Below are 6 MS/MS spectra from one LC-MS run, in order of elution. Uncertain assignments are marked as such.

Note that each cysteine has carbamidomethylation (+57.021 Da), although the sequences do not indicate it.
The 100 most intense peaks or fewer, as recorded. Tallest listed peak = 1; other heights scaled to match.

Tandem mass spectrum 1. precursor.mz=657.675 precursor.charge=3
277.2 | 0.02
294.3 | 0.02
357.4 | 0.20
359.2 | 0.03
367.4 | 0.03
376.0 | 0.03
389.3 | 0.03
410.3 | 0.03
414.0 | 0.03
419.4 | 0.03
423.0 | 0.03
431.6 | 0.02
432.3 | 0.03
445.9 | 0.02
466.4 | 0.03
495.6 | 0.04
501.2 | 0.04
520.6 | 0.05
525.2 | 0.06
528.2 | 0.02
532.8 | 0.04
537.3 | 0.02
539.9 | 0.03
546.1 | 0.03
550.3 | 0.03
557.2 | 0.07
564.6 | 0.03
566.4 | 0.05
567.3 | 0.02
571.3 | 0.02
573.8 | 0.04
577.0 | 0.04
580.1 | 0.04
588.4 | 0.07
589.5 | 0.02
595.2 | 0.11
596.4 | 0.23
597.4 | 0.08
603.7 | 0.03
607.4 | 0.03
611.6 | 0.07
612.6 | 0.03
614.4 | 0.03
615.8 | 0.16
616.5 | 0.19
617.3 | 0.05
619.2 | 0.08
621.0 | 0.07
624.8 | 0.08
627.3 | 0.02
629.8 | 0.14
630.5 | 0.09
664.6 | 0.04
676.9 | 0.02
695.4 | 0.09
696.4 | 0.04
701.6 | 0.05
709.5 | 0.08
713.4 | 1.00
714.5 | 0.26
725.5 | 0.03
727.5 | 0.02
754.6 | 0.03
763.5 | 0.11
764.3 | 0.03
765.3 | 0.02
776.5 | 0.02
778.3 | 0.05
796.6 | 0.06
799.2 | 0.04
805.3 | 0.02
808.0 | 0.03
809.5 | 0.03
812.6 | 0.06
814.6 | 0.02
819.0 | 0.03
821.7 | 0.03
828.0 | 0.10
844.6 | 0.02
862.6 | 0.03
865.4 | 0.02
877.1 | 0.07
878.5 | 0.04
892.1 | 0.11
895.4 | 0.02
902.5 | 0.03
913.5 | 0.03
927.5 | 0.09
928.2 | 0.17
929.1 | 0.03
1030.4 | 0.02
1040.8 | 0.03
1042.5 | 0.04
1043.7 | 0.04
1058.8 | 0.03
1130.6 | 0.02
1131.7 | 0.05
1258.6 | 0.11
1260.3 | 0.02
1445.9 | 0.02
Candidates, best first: {"AEKGPIVEM[Oxidation]SSIPPSKDAV": 0.45, "AEKGP[Oxidation]IVEMSSIPPSKDAV": 0.25}
Labelled peaks, taking the likeliest candidate: 432.3 y4 | 616.5 y6 | 713.4 y7 | 357.4 y7^2 | 913.5 y9 | 596.4 b6 | 1258.6 b12 | 892.1 b17^2 | 595.2 b17^3 | 927.5 b18^2 | 809.5 y8-17 | 629.8 b12^2 or y12-18^2 | 695.4 b7 or y7-18 | 597.4 b6 iso1 | 714.5 y7 iso1

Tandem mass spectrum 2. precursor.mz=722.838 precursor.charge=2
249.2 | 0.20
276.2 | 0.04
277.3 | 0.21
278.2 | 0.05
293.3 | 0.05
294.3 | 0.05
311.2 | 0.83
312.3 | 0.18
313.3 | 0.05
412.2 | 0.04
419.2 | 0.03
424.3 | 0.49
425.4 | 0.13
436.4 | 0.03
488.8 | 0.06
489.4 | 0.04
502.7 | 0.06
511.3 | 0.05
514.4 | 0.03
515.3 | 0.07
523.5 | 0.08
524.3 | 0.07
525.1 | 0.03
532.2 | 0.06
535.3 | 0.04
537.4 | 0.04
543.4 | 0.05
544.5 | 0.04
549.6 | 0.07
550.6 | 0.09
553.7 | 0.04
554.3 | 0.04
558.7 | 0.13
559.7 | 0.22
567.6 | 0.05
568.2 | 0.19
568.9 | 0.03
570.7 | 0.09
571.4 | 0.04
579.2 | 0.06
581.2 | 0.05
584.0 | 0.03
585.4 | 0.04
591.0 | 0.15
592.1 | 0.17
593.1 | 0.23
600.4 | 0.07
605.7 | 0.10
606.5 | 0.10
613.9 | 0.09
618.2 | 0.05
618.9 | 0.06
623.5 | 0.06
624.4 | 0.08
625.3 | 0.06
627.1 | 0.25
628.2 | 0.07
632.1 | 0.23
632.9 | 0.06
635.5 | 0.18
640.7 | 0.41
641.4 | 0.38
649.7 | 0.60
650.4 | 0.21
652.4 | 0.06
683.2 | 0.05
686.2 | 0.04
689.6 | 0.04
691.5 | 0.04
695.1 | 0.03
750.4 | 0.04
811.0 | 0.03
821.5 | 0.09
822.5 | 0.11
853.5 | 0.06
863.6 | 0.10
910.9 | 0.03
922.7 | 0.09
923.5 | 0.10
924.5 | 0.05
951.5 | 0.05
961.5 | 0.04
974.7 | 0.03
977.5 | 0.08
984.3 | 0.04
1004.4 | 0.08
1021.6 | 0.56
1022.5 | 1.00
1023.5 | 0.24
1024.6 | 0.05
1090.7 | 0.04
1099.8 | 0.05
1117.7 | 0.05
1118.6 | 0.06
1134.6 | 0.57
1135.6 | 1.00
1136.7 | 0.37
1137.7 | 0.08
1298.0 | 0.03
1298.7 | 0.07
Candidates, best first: {"ASNYRNN[Deamidated]TVLYE": 0.70, "ASNYRN[Deamidated]NTVLYE": 0.20}
Labelled peaks, taking the likeliest candidate: 311.2 y2 | 424.3 y3 | 624.4 y5 | 853.5 y7 | 436.4 b4 | 821.5 b7 | 1021.6 b9 | 1134.6 b10 | 649.7 b11^2 | 419.2 b4-17 | 425.4 y3 iso1

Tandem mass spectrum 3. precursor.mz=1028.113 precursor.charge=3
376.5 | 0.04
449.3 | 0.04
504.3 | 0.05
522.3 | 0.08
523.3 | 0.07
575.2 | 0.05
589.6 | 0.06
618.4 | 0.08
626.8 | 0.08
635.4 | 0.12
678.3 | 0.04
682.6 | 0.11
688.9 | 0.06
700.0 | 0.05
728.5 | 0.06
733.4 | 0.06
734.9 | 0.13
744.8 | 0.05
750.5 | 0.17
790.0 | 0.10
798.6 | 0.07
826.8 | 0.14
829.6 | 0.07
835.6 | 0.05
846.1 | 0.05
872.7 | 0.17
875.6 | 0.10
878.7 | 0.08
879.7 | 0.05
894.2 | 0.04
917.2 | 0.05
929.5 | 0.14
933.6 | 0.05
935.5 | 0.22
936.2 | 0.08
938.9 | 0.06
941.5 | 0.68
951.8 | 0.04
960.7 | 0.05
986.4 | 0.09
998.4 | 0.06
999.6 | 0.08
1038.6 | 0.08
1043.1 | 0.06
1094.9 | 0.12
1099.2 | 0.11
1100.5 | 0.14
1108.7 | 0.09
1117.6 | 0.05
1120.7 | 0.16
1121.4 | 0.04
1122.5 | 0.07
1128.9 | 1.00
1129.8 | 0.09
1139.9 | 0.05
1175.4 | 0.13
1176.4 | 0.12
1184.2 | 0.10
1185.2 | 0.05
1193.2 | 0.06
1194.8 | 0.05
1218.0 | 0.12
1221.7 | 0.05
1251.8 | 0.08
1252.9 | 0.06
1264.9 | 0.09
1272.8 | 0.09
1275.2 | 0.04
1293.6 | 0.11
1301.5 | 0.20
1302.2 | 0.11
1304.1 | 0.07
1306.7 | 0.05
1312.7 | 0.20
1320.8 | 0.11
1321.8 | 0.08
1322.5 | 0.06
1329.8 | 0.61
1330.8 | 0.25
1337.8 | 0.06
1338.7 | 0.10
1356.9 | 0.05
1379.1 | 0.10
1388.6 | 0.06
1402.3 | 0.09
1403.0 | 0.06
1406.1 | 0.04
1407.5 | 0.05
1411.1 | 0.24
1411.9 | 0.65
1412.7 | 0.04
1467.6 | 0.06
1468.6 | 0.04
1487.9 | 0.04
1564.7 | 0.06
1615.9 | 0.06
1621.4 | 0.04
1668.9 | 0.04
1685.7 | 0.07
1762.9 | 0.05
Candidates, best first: {"FIYGGCQGNNNNFQSEN[Deamidated]VCKDICSQK": 0.75, "FIYGGCQGNNNNFQ[Deamidated]SENVCKDICSQK": 0.05}
Labelled peaks, taking the likeliest candidate: 522.3 y4 | 635.4 y5 | 750.5 y6 | 878.7 y7 | 1038.6 y8 | 626.8 y10^2 | 872.7 y14^2 | 929.5 y15^2 | 986.4 y16^2 | 1100.5 y18^2 | 1128.9 y19^2 | 1193.2 y20^2 | 1329.8 y23^2 | 1411.9 y24^2 | 941.5 y24^3 | 504.3 y4-18 | 618.4 y5-17 | 1184.2 y20-18^2 | 790.0 y13-18^2 or y20-18^3 | 879.7 y7 iso1

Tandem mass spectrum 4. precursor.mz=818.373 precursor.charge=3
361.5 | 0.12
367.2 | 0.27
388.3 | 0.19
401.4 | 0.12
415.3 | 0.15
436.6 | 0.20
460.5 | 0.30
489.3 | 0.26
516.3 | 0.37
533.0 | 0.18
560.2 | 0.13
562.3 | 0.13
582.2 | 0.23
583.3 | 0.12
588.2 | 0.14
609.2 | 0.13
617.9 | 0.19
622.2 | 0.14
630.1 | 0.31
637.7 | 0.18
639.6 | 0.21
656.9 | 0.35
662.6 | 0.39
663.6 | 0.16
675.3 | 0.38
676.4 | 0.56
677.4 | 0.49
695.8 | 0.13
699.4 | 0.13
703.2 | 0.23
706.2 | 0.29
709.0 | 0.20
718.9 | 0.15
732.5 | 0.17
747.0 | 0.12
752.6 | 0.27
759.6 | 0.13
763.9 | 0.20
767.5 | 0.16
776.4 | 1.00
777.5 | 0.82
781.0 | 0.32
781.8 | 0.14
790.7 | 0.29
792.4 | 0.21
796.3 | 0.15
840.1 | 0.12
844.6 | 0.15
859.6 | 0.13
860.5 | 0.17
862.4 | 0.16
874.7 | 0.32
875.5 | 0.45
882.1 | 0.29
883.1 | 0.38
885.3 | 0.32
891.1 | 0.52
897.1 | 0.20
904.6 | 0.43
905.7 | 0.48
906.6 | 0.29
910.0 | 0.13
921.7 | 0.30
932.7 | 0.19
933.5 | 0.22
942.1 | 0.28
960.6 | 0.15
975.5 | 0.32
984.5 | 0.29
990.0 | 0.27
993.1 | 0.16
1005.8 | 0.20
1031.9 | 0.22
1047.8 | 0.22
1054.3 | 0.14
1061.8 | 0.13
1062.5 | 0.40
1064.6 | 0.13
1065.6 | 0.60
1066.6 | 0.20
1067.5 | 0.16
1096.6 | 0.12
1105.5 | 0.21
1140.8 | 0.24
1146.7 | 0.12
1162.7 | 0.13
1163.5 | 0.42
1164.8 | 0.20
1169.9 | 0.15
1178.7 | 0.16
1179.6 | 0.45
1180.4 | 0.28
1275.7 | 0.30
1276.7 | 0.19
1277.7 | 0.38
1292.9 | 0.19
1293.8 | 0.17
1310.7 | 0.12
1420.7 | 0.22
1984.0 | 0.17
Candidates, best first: {"RGM[Oxidation]GAWPSW[Oxidation]TLNCQNSDTLAR": 0.35, "RGM[Oxidation]GAWP[Oxidation]SWTLNCQNSDTLAR": 0.25, "RGM[Oxidation]GAW[Oxidation]PSWTLNCQNSDTLAR": 0.10}
Labelled peaks, taking the likeliest candidate: 460.5 y4 | 662.6 y6 | 776.4 y7 | 904.6 y8 | 1064.6 y9 | 533.0 y9^2 | 1178.7 y10 | 489.3 b5 | 675.3 b6 | 859.6 b8 | 1162.7 b10 | 582.2 b10^2 | 1275.7 b11 | 401.4 b4-17 | 663.6 y6 iso1 | 1276.7 b11 iso1

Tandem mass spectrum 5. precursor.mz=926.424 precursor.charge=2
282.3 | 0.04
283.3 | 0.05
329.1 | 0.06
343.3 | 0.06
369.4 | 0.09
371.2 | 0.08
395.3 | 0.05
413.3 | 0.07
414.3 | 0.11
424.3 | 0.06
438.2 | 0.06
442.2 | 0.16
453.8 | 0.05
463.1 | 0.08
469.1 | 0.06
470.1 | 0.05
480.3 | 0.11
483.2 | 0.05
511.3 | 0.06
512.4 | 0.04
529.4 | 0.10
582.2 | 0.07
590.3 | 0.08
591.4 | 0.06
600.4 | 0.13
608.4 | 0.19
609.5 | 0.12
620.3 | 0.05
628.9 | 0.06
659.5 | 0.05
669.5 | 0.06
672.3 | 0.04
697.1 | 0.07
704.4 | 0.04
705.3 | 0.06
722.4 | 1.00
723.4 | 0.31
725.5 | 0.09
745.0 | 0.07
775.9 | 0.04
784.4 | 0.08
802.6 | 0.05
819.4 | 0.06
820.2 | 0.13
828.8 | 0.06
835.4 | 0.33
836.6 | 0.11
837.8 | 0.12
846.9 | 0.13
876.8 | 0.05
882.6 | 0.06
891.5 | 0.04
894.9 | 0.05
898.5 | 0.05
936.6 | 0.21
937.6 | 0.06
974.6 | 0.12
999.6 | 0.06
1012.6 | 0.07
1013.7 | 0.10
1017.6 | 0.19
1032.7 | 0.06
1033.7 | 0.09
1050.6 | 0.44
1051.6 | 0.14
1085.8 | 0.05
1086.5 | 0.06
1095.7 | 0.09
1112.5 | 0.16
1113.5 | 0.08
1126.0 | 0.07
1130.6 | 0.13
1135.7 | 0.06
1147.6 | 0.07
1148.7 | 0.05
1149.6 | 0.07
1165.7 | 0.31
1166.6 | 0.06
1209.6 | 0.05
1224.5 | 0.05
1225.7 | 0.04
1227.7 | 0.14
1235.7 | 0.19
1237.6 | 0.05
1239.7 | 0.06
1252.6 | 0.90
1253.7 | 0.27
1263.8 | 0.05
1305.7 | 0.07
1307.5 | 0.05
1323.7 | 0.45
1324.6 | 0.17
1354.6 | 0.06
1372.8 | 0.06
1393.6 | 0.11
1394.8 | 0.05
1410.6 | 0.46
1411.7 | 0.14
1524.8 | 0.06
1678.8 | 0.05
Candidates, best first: {"AAADLSASDNTLNQW[Dioxidation]SR": 0.85}
Labelled peaks: 480.3 y3 | 608.4 y4 | 722.4 y5 | 835.4 y6 | 936.6 y7 | 1050.6 y8 | 1165.7 y9 | 1252.6 y10 | 1323.7 y11 | 1410.6 y12 | 820.2 y14^2 | 329.1 b4 | 442.2 b5 | 529.4 b6 | 600.4 b7 | 802.6 b9 | 1017.6 b11 | 1130.6 b12 | 1372.8 b14 | 590.3 y4-18 | 704.4 y5-18 | 705.3 y5-17 | 1147.6 y9-18 | 1235.7 y10-17 | 1305.7 y11-18 | 424.3 b5-18 | 511.3 b6-18 | 669.5 b8-18 | 784.4 b9-18 | 898.5 b10-18 | 999.6 b11-18 | 1112.5 b12-18 | 1227.7 b13-17 | 1354.6 b14-18 | 414.3 a5 | 723.4 y5 iso1 | 836.6 y6 iso1 | 937.6 y7 iso1 | 1051.6 y8 iso1 | 1148.7 y9-18 iso1 | 1166.6 y9 iso1 | 1253.7 y10 iso1 | 1324.6 y11 iso1 | 1411.7 y12 iso1

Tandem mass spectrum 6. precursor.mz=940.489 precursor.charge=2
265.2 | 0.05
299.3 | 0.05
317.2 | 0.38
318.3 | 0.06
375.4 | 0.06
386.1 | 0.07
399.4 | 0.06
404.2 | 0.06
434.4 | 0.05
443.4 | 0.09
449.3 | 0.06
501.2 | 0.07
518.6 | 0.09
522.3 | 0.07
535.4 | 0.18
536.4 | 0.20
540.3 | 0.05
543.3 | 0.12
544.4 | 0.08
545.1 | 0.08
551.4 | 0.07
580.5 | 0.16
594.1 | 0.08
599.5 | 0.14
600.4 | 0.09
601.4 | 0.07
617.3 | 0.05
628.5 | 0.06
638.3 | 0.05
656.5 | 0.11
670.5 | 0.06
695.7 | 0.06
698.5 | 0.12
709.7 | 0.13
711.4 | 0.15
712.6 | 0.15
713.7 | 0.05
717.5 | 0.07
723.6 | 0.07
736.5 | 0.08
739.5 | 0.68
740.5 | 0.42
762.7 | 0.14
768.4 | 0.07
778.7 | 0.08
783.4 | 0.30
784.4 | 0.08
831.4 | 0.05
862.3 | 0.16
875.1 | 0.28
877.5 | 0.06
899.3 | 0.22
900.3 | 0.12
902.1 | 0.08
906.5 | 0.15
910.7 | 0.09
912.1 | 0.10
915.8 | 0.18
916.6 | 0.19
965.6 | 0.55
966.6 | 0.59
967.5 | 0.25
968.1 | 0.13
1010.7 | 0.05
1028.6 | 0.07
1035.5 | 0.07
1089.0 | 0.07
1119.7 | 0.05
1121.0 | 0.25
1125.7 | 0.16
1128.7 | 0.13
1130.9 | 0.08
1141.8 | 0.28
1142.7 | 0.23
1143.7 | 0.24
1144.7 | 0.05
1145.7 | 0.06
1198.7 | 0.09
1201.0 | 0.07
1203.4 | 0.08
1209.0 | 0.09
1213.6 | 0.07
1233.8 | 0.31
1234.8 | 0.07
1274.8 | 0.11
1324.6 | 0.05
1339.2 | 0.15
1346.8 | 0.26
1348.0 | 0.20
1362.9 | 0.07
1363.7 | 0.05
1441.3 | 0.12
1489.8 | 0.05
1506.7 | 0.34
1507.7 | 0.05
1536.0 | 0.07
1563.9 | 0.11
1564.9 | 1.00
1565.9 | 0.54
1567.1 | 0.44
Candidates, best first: {"FARPAPVPEPGLLW[Dioxidation]PSN": 0.90}
Labelled peaks: 317.2 y3 | 535.4 y4 | 915.8 y8 | 1141.8 y10 | 375.4 b3 | 543.3 b5 | 739.5 b7 | 965.6 b9 | 1119.7 b11 | 1563.9 b14 | 299.3 y3-18 | 1536.0 a14 | 740.5 b7 iso1 | 1142.7 y10 iso1

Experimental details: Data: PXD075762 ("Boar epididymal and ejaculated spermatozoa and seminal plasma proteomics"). Sampled organism(s): Sus scrofa domesticus. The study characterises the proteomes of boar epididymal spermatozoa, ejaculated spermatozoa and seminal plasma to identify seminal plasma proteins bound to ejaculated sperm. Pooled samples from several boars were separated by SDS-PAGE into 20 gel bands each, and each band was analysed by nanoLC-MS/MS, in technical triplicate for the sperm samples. Conditions of this sample: strain: Pietrain; material: epididymal spermatozoa; health: mature fertile; fraction: gel band 18; extract: SDS extraction, SDS-PAGE in-gel tryptic digest. The proteins underwent trypsin digestion. Acquisition: CID on LTQ Orbitrap Velos. Fragment m/z values are accurate only to about 0.5.